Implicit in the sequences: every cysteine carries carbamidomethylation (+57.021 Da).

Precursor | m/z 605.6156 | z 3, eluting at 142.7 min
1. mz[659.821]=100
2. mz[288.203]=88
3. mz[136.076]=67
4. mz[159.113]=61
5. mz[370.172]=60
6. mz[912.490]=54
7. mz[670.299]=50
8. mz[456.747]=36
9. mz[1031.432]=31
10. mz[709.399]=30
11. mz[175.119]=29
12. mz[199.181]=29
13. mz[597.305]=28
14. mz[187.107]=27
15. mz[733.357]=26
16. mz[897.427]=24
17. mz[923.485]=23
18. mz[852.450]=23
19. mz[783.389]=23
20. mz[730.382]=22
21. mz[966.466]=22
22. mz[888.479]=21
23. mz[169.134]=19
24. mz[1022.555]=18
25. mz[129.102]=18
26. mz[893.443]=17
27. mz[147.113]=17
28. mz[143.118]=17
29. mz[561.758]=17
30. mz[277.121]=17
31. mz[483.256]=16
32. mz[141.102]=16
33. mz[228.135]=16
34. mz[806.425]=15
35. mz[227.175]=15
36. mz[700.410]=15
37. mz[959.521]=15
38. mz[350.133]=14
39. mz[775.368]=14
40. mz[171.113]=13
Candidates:
1. EGYFPVAPNDTAQDIR with a sodium ion in place of a proton (+21.982 Da) (unlocalised) | toss-up, 40%
Fragment annotation:
1. mz[659.821]=100 [y12^2]
2. mz[288.203]=88 [y2]
3. mz[136.076]=67 [immonium Y]
4. mz[159.113]=61 [?]
5. mz[370.172]=60 [?]
6. mz[912.490]=54 [?]
7. mz[670.299]=50 [?]
8. mz[456.747]=36 [?]
9. mz[1031.432]=31 [?]
10. mz[709.399]=30 [?]
11. mz[175.119]=29 [y1]
12. mz[199.181]=29 [?]
13. mz[597.305]=28 [?]
14. mz[187.107]=27 [?]
15. mz[733.357]=26 [y13^2]
16. mz[897.427]=24 [?]
17. mz[923.485]=23 [?]
18. mz[852.450]=23 [?]
19. mz[783.389]=23 [?]
20. mz[730.382]=22 [?]
21. mz[966.466]=22 [?]
22. mz[888.479]=21 [?]
23. mz[169.134]=19 [?]
24. mz[1022.555]=18 [?]
25. mz[129.102]=18 [?]
26. mz[893.443]=17 [?]
27. mz[147.113]=17 [?]
28. mz[143.118]=17 [?]
29. mz[561.758]=17 [y10^2]
30. mz[277.121]=17 [?]
31. mz[483.256]=16 [?]
32. mz[141.102]=16 [?]
33. mz[228.135]=16 [?]
34. mz[806.425]=15 [?]
35. mz[227.175]=15 [?]
36. mz[700.410]=15 [?]
37. mz[959.521]=15 [?]
38. mz[350.133]=14 [b3]
39. mz[775.368]=14 [?]
40. mz[171.113]=13 [?]

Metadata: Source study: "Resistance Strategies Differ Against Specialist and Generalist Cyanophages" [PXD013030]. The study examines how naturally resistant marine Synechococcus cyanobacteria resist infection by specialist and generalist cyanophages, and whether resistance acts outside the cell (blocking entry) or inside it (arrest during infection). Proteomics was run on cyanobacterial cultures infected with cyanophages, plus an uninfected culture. Conditions of this sample: organism: Synechococcus; treatment: uninfected. Digestion protease: trypsin. Acquired on Q Exactive with HCD.